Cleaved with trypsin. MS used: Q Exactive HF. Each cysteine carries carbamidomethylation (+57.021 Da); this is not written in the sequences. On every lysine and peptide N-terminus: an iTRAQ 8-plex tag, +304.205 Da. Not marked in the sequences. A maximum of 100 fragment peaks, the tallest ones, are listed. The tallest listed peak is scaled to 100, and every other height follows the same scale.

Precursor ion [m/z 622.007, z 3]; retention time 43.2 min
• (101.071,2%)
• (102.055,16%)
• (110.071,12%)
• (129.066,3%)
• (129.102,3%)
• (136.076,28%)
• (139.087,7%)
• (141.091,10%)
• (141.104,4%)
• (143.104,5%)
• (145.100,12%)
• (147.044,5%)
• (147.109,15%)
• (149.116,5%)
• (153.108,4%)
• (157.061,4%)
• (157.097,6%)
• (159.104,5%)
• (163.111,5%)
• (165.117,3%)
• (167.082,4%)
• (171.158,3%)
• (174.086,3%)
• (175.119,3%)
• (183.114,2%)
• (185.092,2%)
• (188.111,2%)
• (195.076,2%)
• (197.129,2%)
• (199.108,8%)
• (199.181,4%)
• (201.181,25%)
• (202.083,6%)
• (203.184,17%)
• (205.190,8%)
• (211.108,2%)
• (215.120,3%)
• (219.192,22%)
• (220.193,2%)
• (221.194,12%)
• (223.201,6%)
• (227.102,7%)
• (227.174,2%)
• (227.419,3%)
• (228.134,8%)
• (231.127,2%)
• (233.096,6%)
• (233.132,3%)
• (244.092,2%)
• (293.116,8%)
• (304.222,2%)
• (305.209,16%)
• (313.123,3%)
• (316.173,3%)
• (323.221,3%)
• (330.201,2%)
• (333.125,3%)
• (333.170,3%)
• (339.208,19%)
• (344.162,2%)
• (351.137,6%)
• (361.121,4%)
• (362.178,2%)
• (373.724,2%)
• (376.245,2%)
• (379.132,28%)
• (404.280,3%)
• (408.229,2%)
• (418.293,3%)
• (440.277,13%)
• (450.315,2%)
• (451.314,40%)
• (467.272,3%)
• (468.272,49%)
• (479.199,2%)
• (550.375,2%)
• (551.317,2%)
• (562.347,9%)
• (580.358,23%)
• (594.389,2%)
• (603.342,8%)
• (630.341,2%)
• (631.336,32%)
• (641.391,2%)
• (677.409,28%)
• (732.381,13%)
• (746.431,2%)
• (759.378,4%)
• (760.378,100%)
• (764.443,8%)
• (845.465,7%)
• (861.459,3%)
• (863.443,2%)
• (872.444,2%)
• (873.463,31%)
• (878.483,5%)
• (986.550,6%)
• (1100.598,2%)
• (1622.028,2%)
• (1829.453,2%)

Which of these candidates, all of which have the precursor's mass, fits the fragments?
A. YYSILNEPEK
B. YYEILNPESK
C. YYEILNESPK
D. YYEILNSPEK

D; YYEILNSPEK.

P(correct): 90%
Peak assignments: 760.378: b3+; 468.272: b1+; 451.314: y1+; 631.336: b2+; 873.463: b4+; 136.076: immonium Y; 677.409: y3+; 580.358: y2+; 339.208: y3++; 102.055: immonium E; 305.209: whole tag; 440.277: a1+; 732.381: a3+; 562.347: y2-H2O+; 199.108: internal-PE-CO; 228.134: internal-LN; 603.342: a2+; 764.443: y4+; 845.465: a4+; 227.102: internal-PE; 202.083: internal-NS; 157.097: internal-SP-CO; 986.550: b5+; 878.483: y5+; 167.082: internal-SP-H2O; 199.181: internal-IL-CO; 174.086: internal-NS-CO; 861.459: y5-NH3+; 1100.598: b6+; 330.201: y3-H2O++; 185.092: internal-SP; 746.431: y4-H2O+; 227.174: internal-IL